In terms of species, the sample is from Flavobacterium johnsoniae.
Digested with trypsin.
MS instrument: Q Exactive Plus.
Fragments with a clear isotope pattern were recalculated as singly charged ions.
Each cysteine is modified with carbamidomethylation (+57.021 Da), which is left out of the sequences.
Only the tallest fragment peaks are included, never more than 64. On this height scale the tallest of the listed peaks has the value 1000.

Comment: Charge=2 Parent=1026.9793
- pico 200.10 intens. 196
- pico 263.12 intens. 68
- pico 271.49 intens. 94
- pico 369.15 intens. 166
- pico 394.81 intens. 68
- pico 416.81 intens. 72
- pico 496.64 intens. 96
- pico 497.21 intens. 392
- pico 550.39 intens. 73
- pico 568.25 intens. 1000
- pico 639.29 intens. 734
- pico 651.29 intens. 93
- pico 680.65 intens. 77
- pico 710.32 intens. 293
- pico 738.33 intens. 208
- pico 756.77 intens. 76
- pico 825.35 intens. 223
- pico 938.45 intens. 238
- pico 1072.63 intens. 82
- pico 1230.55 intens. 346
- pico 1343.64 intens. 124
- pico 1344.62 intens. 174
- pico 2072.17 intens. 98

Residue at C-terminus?
Lysine, symbol K.

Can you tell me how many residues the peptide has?
The peptide is 19 residues long.

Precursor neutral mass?
In daltons, 2051.944, from (m/z − 1.00728) × 2.

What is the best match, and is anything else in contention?
(-17.03)-QWAQAAAIYELSSSNSESK [secure]

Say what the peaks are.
[(200.10, "internal AQ"), (369.15, "b3"), (497.21, "b4"), (568.25, "b5"), (639.29, "b6"), (651.29, "y6"), (710.32, "b7"), (738.33, "y7"), (825.35, "y8"), (938.45, "y9"), (1230.55, "y11"), (1343.64, "y12")]